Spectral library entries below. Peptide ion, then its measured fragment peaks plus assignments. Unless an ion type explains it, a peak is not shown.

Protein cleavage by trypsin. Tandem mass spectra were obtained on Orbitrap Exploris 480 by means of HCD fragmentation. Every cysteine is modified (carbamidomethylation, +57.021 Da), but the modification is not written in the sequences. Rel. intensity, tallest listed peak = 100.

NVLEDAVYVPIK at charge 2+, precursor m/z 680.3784
> 129.102	20 (y1-18)
> 147.113	19 (y1)
> 186.124	100 (a2)
> 214.118	54 (b2)
> 286.140	11 (DAV internal)
> 327.203	17 (b3)
> 357.249	53 (y3)
> 456.319	10 (y4)
> 619.383	11 (y5)
> 789.490	9 (y7)
> 904.514	22 (y8)
> 1033.556	32 (y9)
> 1146.640	46 (y10)
How sure: confident

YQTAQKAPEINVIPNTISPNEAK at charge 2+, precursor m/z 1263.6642
> 257.160	5 (QK internal)
> 292.129	9 (b2)
> 464.213	5 (b4)
> 558.288	26 (y5)
> 592.272	10 (b5)
> 645.319	29 (y6)
> 720.367	12 (b6)
> 758.401	5 (y7)
> 773.392	13 (b7-18)
> 791.404	65 (b7)
> 859.452	5 (y8)
> 968.029	4 (y18^2)
> 968.531	6 (y18^2 13C)
> 1053.527	5 (y10-17)
> 1070.547	100 (y10)
> 1130.581	9 (b10)
> 1183.630	14 (y11)
> 1254.659	5 (precursor-18^2)
> 1255.156	17 (precursor-17^2)
> 1343.693	10 (b12)
> 1396.747	9 (y13)
> 1439.756	5 (b13-17)
> 1456.781	40 (b13)
> 1735.933	41 (y16)
> 1806.965	15 (y17)
> 1882.016	5 (b17)
> 1883.012	6 (b17 13C)
How sure: confident

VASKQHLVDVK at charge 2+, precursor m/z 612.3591
> 110.071	9 (immonium H)
> 129.102	73 (y1-18)
> 130.086	18 (y1-17)
> 143.118	21 (a2)
> 147.113	50 (y1)
> 171.112	23 (b2)
> 216.134	19 (SK internal)
> 246.181	100 (y2)
> 361.209	20 (y3)
> 460.278	9 (y4)
> 489.772	26 (b9^2)
> 514.300	11 (b5)
> 527.306	36 (y9^2)
> 539.306	8 (b10^2)
> 562.825	30 (y10^2)
> 573.361	11 (y5)
> 603.361	18 (precursor-18^2)
> 651.352	10 (b6)
> 710.419	21 (y6)
> 764.440	13 (b7)
> 821.458	11 (y7-17)
> 838.480	18 (y7)
> 863.512	17 (b8)
> 978.535	70 (b9)
> 1053.610	18 (y9)
> 1077.608	16 (b10)
How sure: confident

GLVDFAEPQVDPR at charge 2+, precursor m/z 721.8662
> 120.081	9 (immonium F)
> 143.118	22 (a2)
> 171.113	24 (b2)
> 175.119	6 (y1)
> 270.181	8 (b3)
> 272.171	100 (y2)
> 385.208	15 (b4)
> 387.201	6 (y3)
> 433.208	6 (VDFA internal)
> 440.213	8 (PQVD internal)
> 532.276	4 (b5)
> 711.377	73 (y6)
> 732.356	5 (b7)
> 840.420	27 (y7)
> 911.457	38 (y8)
> 1058.529	19 (y9)
> 1173.553	32 (y10)
How sure: confident

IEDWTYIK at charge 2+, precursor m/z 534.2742
> 102.055	35 (immonium E)
> 129.102	93 (y1-18)
> 130.086	31 (y1-17)
> 136.076	45 (immonium Y)
> 147.113	51 (y1)
> 215.139	86 (a2)
> 243.134	35 (b2)
> 423.261	16 (y3)
> 524.309	18 (y4)
> 710.387	28 (y5)
> 825.415	94 (y6)
> 954.457	100 (y7)
How sure: confident

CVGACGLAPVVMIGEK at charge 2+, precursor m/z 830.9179
> 129.102	24 (y1-18)
> 133.043	29 (a1)
> 147.113	25 (y1)
> 232.111	100 (a2)
> 242.150	18 (GLA internal)
> 260.106	36 (b2)
> 317.128	56 (b3)
> 333.177	18 (y3)
> 388.164	28 (b4)
> 577.305	18 (y5)
> 821.905	32 (precursor-18^2)
> 872.492	70 (y8)
> 943.531	56 (y9)
> 1056.619	14 (y10)
> 1113.634	44 (y11)
> 1273.662	42 (y12)
> 1401.727	53 (y14)
How sure: confident